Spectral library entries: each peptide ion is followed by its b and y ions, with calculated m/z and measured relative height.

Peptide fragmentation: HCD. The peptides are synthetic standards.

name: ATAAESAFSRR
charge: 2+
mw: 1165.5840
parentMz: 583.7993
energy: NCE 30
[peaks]
* Mz:173.092, abundance:32, ion:b2
* Mz:175.119, abundance:87, ion:y1
* Mz:244.129, abundance:28, ion:b3
* Mz:315.166, abundance:35, ion:b4
* Mz:331.220, abundance:4, ion:y2
* Mz:362.198, abundance:100, ion:y6++
* Mz:418.252, abundance:6, ion:y3
* Mz:426.720, abundance:13, ion:y7++
* Mz:444.209, abundance:15, ion:b5
* Mz:462.238, abundance:34, ion:y8++
* Mz:497.757, abundance:63, ion:y9++
* Mz:531.241, abundance:6, ion:b6
* Mz:548.281, abundance:57, ion:y10++
* Mz:565.320, abundance:8, ion:y4
* Mz:723.390, abundance:40, ion:y6
* Mz:852.432, abundance:23, ion:y7
* Mz:923.469, abundance:7, ion:y8
* Mz:992.480, abundance:51, ion:b10
* Mz:994.506, abundance:7, ion:y9

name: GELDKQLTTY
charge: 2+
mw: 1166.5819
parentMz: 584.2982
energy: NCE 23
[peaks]
* Mz:182.081, abundance:61, ion:y1
* Mz:187.071, abundance:28, ion:b2
* Mz:283.129, abundance:100, ion:y2
* Mz:300.155, abundance:8, ion:b3
* Mz:384.177, abundance:14, ion:y3
* Mz:415.182, abundance:6, ion:b4
* Mz:434.724, abundance:2, ion:y7++
* Mz:443.237, abundance:5, ion:b8++
* Mz:491.266, abundance:29, ion:y8++
* Mz:493.761, abundance:14, ion:b9++
* Mz:497.261, abundance:3, ion:y4
* Mz:543.277, abundance:4, ion:b5
* Mz:625.319, abundance:3, ion:y5
* Mz:671.336, abundance:9, ion:b6
* Mz:753.414, abundance:10, ion:y6
* Mz:784.420, abundance:43, ion:b7
* Mz:868.441, abundance:44, ion:y7
* Mz:885.468, abundance:90, ion:b8
* Mz:981.525, abundance:32, ion:y8
* Mz:986.515, abundance:42, ion:b9

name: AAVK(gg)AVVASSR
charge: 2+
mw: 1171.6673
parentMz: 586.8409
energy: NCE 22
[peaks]
* Mz:143.081, abundance:5, ion:b2
* Mz:175.119, abundance:4, ion:y1
* Mz:242.150, abundance:13, ion:b3
* Mz:262.151, abundance:9, ion:y2
* Mz:349.183, abundance:21, ion:y3
* Mz:420.220, abundance:50, ion:y4
* Mz:466.270, abundance:54, ion:y8++
* Mz:484.288, abundance:43, ion:b4
* Mz:515.804, abundance:100, ion:y9++
* Mz:519.289, abundance:45, ion:y5
* Mz:551.322, abundance:9, ion:y10++
* Mz:555.325, abundance:25, ion:b5
* Mz:618.357, abundance:41, ion:y6
* Mz:654.393, abundance:33, ion:b6
* Mz:689.394, abundance:93, ion:y7
* Mz:753.462, abundance:36, ion:b7
* Mz:824.499, abundance:17, ion:b8
* Mz:911.531, abundance:9, ion:b9
* Mz:931.532, abundance:35, ion:y8
* Mz:998.563, abundance:4, ion:b10
* Mz:1030.600, abundance:6, ion:y9

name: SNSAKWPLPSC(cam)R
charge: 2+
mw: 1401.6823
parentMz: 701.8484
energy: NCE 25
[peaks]
* Mz:175.119, abundance:5, ion:y1
* Mz:202.082, abundance:4, ion:b2
* Mz:289.114, abundance:5, ion:b3
* Mz:335.150, abundance:1, ion:y2
* Mz:360.151, abundance:12, ion:b4
* Mz:488.246, abundance:14, ion:b5
* Mz:519.234, abundance:20, ion:y4
* Mz:522.276, abundance:6, ion:y8++
* Mz:557.795, abundance:3, ion:y9++
* Mz:601.311, abundance:8, ion:y10++
* Mz:632.318, abundance:3, ion:y5
* Mz:658.332, abundance:1, ion:y11++
* Mz:674.326, abundance:41, ion:b6
* Mz:729.371, abundance:100, ion:y6
* Mz:771.378, abundance:1, ion:b7
* Mz:884.462, abundance:11, ion:b8
* Mz:915.451, abundance:55, ion:y7
* Mz:1043.546, abundance:8, ion:y8
* Mz:1114.583, abundance:2, ion:y9

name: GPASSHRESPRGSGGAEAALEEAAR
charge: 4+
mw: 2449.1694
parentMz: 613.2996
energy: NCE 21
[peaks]
* Mz:155.081, abundance:1, ion:b2
* Mz:175.119, abundance:3, ion:y1
* Mz:246.156, abundance:8, ion:y2
* Mz:288.143, abundance:5, ion:y5++
* Mz:317.193, abundance:14, ion:y3
* Mz:344.685, abundance:28, ion:y6++
* Mz:380.203, abundance:12, ion:y7++
* Mz:415.722, abundance:8, ion:y8++
* Mz:446.236, abundance:38, ion:y4
* Mz:497.906, abundance:2, ion:b16+++
* Mz:540.921, abundance:32, ion:b17+++
* Mz:564.600, abundance:100, ion:b18+++
* Mz:575.278, abundance:90, ion:y5
* Mz:588.279, abundance:90, ion:b19+++
* Mz:625.973, abundance:28, ion:b20+++
* Mz:668.988, abundance:24, ion:b21+++
* Mz:688.362, abundance:42, ion:y6
* Mz:712.002, abundance:9, ion:b22+++
* Mz:735.681, abundance:5, ion:b23+++
* Mz:742.360, abundance:2, ion:y22+++
* Mz:746.356, abundance:7, ion:b16++
* Mz:759.400, abundance:15, ion:y7
* Mz:766.039, abundance:5, ion:y23+++
* Mz:810.877, abundance:30, ion:b17++
* Mz:830.437, abundance:4, ion:y8
* Mz:846.396, abundance:35, ion:b18++
* Mz:881.914, abundance:63, ion:b19++
* Mz:938.456, abundance:7, ion:b20++
* Mz:1002.978, abundance:1, ion:b21++

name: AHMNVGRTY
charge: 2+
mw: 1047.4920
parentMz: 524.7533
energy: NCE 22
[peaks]
* Mz:182.081, abundance:2, ion:y1
* Mz:209.103, abundance:100, ion:b2
* Mz:283.129, abundance:3, ion:y2
* Mz:340.144, abundance:33, ion:b3
* Mz:383.693, abundance:6, ion:b7++
* Mz:434.216, abundance:14, ion:b8++
* Mz:439.230, abundance:2, ion:y3
* Mz:454.187, abundance:7, ion:b4
* Mz:489.235, abundance:48, ion:y8++
* Mz:496.251, abundance:22, ion:y4
* Mz:553.255, abundance:16, ion:b5
* Mz:595.320, abundance:9, ion:y5
* Mz:610.277, abundance:1, ion:b6
* Mz:709.363, abundance:34, ion:y6
* Mz:766.378, abundance:2, ion:b7
* Mz:840.403, abundance:87, ion:y7

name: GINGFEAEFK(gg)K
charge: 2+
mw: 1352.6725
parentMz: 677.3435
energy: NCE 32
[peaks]
* Mz:147.113, abundance:19, ion:y1
* Mz:171.113, abundance:38, ion:b2
* Mz:285.156, abundance:16, ion:b3
* Mz:342.177, abundance:17, ion:b4
* Mz:389.251, abundance:57, ion:y2
* Mz:489.246, abundance:4, ion:b5
* Mz:506.759, abundance:4, ion:y7++
* Mz:535.269, abundance:6, ion:y8++
* Mz:536.319, abundance:61, ion:y3
* Mz:592.291, abundance:8, ion:y9++
* Mz:618.288, abundance:2, ion:b6
* Mz:648.833, abundance:2, ion:y10++
* Mz:665.362, abundance:41, ion:y4
* Mz:736.399, abundance:93, ion:y5
* Mz:865.441, abundance:100, ion:y6
* Mz:1012.510, abundance:35, ion:y7
* Mz:1069.531, abundance:56, ion:y8
* Mz:1183.574, abundance:35, ion:y9

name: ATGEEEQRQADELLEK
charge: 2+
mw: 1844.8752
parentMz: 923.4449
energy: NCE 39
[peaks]
* Mz:147.113, abundance:45, ion:y1
* Mz:173.092, abundance:17, ion:b2
* Mz:230.114, abundance:3, ion:b3
* Mz:276.155, abundance:35, ion:y2
* Mz:359.156, abundance:8, ion:b4
* Mz:389.239, abundance:21, ion:y3
* Mz:488.199, abundance:4, ion:b5
* Mz:502.324, abundance:7, ion:y4
* Mz:515.233, abundance:3, ion:b9++
* Mz:550.752, abundance:3, ion:b10++
* Mz:608.265, abundance:11, ion:b11++
* Mz:617.241, abundance:4, ion:b6
* Mz:631.366, abundance:5, ion:y5
* Mz:672.787, abundance:7, ion:b12++
* Mz:729.329, abundance:7, ion:b13++
* Mz:745.300, abundance:4, ion:b7
* Mz:746.393, abundance:1, ion:y6
* Mz:817.430, abundance:1, ion:y7
* Mz:901.401, abundance:17, ion:b8
* Mz:1029.460, abundance:9, ion:b9
* Mz:1100.497, abundance:7, ion:b10
* Mz:1215.524, abundance:100, ion:b11
* Mz:1229.648, abundance:3, ion:y10
* Mz:1344.566, abundance:72, ion:b12
* Mz:1358.691, abundance:3, ion:y11
* Mz:1457.650, abundance:15, ion:b13
* Mz:1487.734, abundance:1, ion:y12
* Mz:1570.734, abundance:6, ion:b14
* Mz:1673.798, abundance:3, ion:y14
* Mz:1699.777, abundance:4, ion:b15

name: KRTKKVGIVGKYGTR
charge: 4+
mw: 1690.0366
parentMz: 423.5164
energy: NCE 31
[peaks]
* Mz:143.105, abundance:2, ion:b2++
* Mz:175.119, abundance:30, ion:y1
* Mz:248.629, abundance:16, ion:y4++
* Mz:257.677, abundance:5, ion:b4++
* Mz:276.167, abundance:7, ion:y2
* Mz:312.677, abundance:5, ion:y5++
* Mz:321.724, abundance:30, ion:b5++
* Mz:333.188, abundance:85, ion:y3
* Mz:341.188, abundance:11, ion:y6++
* Mz:371.258, abundance:21, ion:b6++
* Mz:386.251, abundance:5, ion:b3
* Mz:390.722, abundance:21, ion:y7++
* Mz:399.271, abundance:5, ion:b11+++
* Mz:399.769, abundance:8, ion:b7++
* Mz:453.626, abundance:7, ion:b12+++
* Mz:456.311, abundance:23, ion:b8++
* Mz:475.775, abundance:46, ion:y9++
* Mz:496.251, abundance:100, ion:y4
* Mz:505.845, abundance:21, ion:b9++
* Mz:514.346, abundance:20, ion:b4
* Mz:525.309, abundance:25, ion:y10++
* Mz:534.356, abundance:30, ion:b10++
* Mz:589.356, abundance:5, ion:y11++
* Mz:598.404, abundance:26, ion:b11++
* Mz:624.346, abundance:11, ion:y5
* Mz:642.441, abundance:10, ion:b5
* Mz:681.368, abundance:31, ion:y6
* Mz:780.436, abundance:11, ion:y7
* Mz:798.531, abundance:3, ion:b7

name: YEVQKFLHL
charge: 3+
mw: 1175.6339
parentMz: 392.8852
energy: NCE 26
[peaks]
* Mz:132.102, abundance:100, ion:y1
* Mz:269.161, abundance:31, ion:y2
* Mz:293.113, abundance:25, ion:b2
* Mz:382.245, abundance:14, ion:y3
* Mz:442.771, abundance:29, ion:y7++
* Mz:507.293, abundance:33, ion:y8++
* Mz:529.313, abundance:22, ion:y4
* Mz:657.408, abundance:36, ion:y5
* Mz:785.467, abundance:13, ion:y6

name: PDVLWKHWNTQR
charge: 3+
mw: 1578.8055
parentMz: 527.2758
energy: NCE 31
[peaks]
* Mz:175.119, abundance:37, ion:y1
* Mz:213.087, abundance:100, ion:b2
* Mz:303.178, abundance:5, ion:y2
* Mz:312.155, abundance:47, ion:b3
* Mz:404.225, abundance:14, ion:y3
* Mz:421.207, abundance:67, ion:y6++
* Mz:425.239, abundance:11, ion:b4
* Mz:485.254, abundance:31, ion:y7++
* Mz:518.268, abundance:86, ion:y4
* Mz:578.294, abundance:55, ion:y8++
* Mz:611.319, abundance:9, ion:b5
* Mz:634.836, abundance:67, ion:y9++
* Mz:639.325, abundance:6, ion:b10++
* Mz:684.370, abundance:63, ion:y10++
* Mz:704.347, abundance:85, ion:y5
* Mz:741.884, abundance:100, ion:y11++
* Mz:841.406, abundance:86, ion:y6
* Mz:969.501, abundance:21, ion:y7
* Mz:1155.581, abundance:10, ion:y8

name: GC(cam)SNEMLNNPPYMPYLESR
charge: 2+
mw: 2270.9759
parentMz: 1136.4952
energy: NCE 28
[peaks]
* Mz:175.119, abundance:3, ion:y1
* Mz:262.151, abundance:8, ion:y2
* Mz:391.194, abundance:6, ion:y3
* Mz:504.278, abundance:4, ion:y4
* Mz:548.177, abundance:5, ion:b5
* Mz:626.805, abundance:7, ion:y10++
* Mz:679.217, abundance:4, ion:b6
* Mz:764.394, abundance:49, ion:y6
* Mz:792.302, abundance:8, ion:b7
* Mz:895.434, abundance:17, ion:y7
* Mz:906.344, abundance:6, ion:b8
* Mz:1020.387, abundance:14, ion:b9
* Mz:1058.498, abundance:2, ion:y8
* Mz:1117.440, abundance:2, ion:b10
* Mz:1155.550, abundance:19, ion:y9
* Mz:1252.603, abundance:100, ion:y10
* Mz:1366.646, abundance:14, ion:y11
* Mz:1480.689, abundance:12, ion:y12
* Mz:1508.597, abundance:5, ion:b13
* Mz:1593.773, abundance:2, ion:y13